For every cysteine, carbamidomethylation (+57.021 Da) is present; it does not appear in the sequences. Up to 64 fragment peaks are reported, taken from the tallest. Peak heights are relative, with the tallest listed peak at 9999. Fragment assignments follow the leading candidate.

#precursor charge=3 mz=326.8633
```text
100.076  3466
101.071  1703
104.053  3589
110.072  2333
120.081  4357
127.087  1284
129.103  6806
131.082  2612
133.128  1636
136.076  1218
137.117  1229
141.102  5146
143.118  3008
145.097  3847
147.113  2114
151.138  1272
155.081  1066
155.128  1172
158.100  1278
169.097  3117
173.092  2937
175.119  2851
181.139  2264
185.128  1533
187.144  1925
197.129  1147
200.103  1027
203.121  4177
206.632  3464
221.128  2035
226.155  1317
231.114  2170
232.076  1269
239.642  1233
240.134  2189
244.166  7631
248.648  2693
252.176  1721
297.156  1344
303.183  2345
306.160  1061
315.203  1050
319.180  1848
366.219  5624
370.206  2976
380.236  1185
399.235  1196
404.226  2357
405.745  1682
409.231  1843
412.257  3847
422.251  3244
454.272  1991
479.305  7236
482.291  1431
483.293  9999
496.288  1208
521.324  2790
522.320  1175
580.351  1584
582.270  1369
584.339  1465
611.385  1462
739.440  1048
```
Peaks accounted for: {"y1 +K": 147.113, "y2 +P": 244.166, "y3 +A": 315.203, "y4 +P": 412.257, "y4^2": 206.632, "y5 +A": 483.293, "y6 +K": 611.385, "y7 +Q": 739.440, "y8^2 +A": 405.745, "y9^2 +P": 454.272, "y9^3": 303.183, "b2 +AP": 169.097, "b3 +A": 240.134, "b5 +QK": 496.288, "b5^2": 248.648, "y1-H2O": 129.103, "y2-H2O": 226.155, "b5-H2O^2": 239.642, "a2": 141.102, "int(PAQ)": 297.156, "int(AQKA)": 399.235, "imm. Q": 101.071}
Possible identities: {"APAQKAPAPK": "99%"}
Modifications: none; Precursor mass error: +2.3 ppm; Species: Homo sapiens; Precursor neutral mass: 977.568 Da; Stretches of unproven order: none

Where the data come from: The sample under study is from Homo sapiens. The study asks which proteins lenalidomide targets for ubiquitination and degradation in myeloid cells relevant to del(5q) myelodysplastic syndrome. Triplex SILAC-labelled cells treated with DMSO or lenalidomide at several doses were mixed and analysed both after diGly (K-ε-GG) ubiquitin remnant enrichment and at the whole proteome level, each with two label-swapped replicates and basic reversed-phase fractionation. Conditions of this sample: extract: whole proteome; method: triplex SILAC (light/medium/heavy), basic reversed-phase fractionation, Q Exactive; silac mix: light DMSO, medium lenalidomide 1 uM, heavy lenalidomide 10 uM; fraction: 08. The digest was prepared with trypsin. Peptides were fragmented with HCD.